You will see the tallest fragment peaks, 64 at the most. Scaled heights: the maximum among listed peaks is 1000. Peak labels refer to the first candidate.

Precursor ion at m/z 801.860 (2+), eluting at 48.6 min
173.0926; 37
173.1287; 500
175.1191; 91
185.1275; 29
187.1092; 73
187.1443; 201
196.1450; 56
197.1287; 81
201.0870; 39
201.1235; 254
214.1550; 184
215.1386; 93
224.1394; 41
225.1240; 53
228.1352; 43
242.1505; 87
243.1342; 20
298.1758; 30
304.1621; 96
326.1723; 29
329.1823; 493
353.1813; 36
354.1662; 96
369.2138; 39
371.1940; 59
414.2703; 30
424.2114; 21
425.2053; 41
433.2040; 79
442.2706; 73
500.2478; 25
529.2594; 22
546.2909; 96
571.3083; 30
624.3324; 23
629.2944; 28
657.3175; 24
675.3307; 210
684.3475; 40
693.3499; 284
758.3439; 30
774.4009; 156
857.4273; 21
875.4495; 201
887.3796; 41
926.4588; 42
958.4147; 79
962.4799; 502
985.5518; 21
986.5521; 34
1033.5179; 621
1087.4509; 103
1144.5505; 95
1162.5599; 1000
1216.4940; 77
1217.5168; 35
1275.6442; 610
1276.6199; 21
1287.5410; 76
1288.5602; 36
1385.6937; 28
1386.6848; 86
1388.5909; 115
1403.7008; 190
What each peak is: 185.1275: y_1+, 187.1443: a_2+, 197.1287: b_2-H2O+, 215.1386: b_2+, 298.1758: b_3-H2O+, 369.2138: b_4-H2O+, 500.2478: y_3+, 629.2944: y_4+, 758.3439: y_5+, 887.3796: y_6+, 958.4147: y_7+, 1087.4509: y_8+, 1216.4940: y_9+, 1287.5410: y_10+, 1388.5909: y_11+
Shortlist:
1) TLTAEEAEEEWER[Label:13C(6)15N(4)] | probable
Modifications: a heavy SILAC label on R13
Formula: C61[13C]6H101N13[15N]4O28
Matched intensity: 13%
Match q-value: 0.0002
Neutral mass: 1601.705 Da
Order taken from the database: T1-L2, W11-E12

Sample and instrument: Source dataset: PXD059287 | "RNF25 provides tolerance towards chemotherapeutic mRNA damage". This one is from Homo sapiens. The sample: strain: HAP1; material: cells; dose: 5 µM; time: 4 hours; extract: diGly (ubiquitin remnant) peptide enrichment. The protease used was trypsin. Instrument used: Q Exactive Plus. Fragmentation used: HCD.